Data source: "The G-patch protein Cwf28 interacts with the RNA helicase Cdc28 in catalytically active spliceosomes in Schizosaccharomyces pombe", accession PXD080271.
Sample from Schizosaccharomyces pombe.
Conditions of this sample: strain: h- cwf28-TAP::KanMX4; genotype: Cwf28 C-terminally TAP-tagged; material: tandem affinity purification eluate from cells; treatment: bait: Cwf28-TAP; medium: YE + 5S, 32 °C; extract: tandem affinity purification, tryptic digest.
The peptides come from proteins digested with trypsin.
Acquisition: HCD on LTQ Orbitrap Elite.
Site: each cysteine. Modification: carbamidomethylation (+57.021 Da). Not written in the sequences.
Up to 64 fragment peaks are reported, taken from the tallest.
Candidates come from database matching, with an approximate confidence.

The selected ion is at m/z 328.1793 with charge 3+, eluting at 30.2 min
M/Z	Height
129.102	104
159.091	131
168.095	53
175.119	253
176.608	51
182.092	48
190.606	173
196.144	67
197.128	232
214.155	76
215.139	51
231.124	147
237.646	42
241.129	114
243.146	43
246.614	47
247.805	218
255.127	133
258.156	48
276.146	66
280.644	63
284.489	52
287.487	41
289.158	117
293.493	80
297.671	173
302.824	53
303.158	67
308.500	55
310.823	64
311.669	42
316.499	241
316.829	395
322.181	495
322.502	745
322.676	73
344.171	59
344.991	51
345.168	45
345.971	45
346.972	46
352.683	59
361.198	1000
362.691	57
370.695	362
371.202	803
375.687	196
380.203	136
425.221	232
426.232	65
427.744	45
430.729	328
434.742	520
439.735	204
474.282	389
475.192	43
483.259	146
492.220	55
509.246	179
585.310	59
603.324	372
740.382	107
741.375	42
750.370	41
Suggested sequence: NKHEIWR
Confidence: near certain
Elemental formula: C44H67N15O11
Theoretical neutral mass: 981.5144 Da
Precursor mass error: +1.6 ppm
Share of listed intensity explained: 48%
Bonds covered: 6 of 6
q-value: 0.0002
Observed mass: 981.516 Da
Interpreted peaks: y1 = 175.119 | y2 = 361.198 | y3 = 474.282 | y3^2 = 237.646 | y4 = 603.324 | y5 = 740.382 | y5^2 = 370.695 | y6^2 = 434.742 | b2 = 243.146 | b3 = 380.203 | b3^2 = 190.606 | b4 = 509.246 | b4^2 = 255.127 | b5^2 = 311.669 | y2-NH3 = 344.171 | y4-H2O = 585.310 | y6-NH3^2 = 426.232 | b3-NH3^2 = 182.092 | b4-NH3 = 492.220 | b4-NH3^2 = 246.614 | b5-NH3^2 = 303.158 | p-NH3^3 = 322.502 | immonium W = 159.091